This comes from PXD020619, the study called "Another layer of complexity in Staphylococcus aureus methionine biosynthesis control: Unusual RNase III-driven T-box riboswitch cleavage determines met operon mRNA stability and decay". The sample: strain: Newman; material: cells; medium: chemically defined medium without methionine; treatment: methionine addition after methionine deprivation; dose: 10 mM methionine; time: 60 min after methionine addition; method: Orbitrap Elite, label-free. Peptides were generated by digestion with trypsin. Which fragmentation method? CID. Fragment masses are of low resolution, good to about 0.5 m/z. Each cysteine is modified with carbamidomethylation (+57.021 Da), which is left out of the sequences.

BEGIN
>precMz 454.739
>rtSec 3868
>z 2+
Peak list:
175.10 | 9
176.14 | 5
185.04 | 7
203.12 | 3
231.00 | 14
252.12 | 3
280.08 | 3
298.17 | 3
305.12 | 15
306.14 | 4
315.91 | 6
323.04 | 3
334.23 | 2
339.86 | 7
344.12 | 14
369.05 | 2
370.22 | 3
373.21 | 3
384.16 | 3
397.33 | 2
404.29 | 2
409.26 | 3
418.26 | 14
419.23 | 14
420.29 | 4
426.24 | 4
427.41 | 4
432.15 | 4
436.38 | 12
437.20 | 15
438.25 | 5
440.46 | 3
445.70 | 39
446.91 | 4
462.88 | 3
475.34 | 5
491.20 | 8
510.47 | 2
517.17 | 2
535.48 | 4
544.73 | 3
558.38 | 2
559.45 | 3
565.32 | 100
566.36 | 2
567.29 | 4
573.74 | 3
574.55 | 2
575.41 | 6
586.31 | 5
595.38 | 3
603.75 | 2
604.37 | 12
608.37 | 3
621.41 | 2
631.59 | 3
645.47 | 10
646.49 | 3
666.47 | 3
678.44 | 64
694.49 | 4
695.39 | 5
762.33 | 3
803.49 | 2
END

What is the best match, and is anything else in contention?
DDIFIGTK
Estimated confidence: secure, 99%

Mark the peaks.
a2 203.12
b2 231.00
y3 305.12
b3 344.12
y4 418.26
parent-H2O 2+ 445.70
b4 491.20
y5 565.32
y5 13C 566.36
b5-H2O 586.31
b5 604.37
y6 678.44
b7 762.33

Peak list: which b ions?
b2, b3, b4, b5 and b7.

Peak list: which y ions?
y3, y4, y5 and y6.

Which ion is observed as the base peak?
Ion y5 is the peak at m/z 565.32: the last 5 residues (FIGTK), charge 1+.